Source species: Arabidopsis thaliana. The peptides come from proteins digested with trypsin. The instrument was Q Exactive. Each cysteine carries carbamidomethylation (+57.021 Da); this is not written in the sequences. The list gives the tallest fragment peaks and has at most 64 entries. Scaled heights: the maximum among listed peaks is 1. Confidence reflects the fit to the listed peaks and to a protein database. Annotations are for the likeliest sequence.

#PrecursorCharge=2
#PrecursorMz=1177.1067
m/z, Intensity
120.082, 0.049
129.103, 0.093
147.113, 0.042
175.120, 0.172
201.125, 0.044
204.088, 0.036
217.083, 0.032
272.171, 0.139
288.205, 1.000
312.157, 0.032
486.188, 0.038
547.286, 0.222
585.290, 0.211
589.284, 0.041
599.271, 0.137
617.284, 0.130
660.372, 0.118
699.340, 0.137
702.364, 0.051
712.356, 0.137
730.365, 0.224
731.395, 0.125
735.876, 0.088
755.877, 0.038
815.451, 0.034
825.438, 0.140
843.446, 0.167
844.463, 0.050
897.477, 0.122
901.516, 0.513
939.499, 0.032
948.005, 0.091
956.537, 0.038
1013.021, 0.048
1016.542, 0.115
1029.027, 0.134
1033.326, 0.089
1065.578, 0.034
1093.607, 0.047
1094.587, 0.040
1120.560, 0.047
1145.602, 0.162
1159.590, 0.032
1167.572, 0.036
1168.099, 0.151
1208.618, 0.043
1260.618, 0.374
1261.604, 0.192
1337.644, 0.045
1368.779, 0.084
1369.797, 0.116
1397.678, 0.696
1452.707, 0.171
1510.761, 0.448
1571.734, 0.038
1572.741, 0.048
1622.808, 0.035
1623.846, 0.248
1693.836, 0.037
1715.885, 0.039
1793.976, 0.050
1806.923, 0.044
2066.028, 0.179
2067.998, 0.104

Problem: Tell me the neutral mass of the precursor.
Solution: The m/z less the proton mass (1.00728), all multiplied by 2, is 2352.199 Da.

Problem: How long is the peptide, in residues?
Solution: It contains 22 residues.

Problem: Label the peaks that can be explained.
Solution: 175.120 y1; 288.205 y2; 547.286 y5; 660.372 y6; 901.516 y9; 1016.542 y10; 1145.602 y11; 1260.618 y12; 1397.678 y13; 699.340 y13++; 1510.761 y14; 755.877 y14++; 1623.846 y15; 1793.976 y17; 897.477 y17++; 948.005 y18++; 1120.560 y21++; 201.125 b2; 617.284 b6; 730.365 b7; 843.446 b8; 956.537 b9; 1093.607 b10; 1208.618 b11; 1452.707 b13; 1622.808 b15; 1693.836 b16; 1806.923 b17; 2066.028 b20; 939.499 y18-NH3++; 312.157 b3-H2O; 599.271 b6-H2O; 712.356 b7-H2O; 825.438 b8-H2O; 589.284 a6; 815.451 a8; 1168.099 prec-H2O++; 217.083 int. SE

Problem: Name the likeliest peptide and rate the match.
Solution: ISEETGLLLHDEDGLAISGDIR - 0.99

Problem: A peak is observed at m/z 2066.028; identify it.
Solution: m/z 2066.028, ion b20, the first 20 residues (ISEETGLLLHDEDGLAISGD), charge 1+.

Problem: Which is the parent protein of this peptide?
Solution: Alpha-dioxygenase 1 (DOX1, Q9SGH6), residues 245 to 266; it is shared, with other genes numbering 3.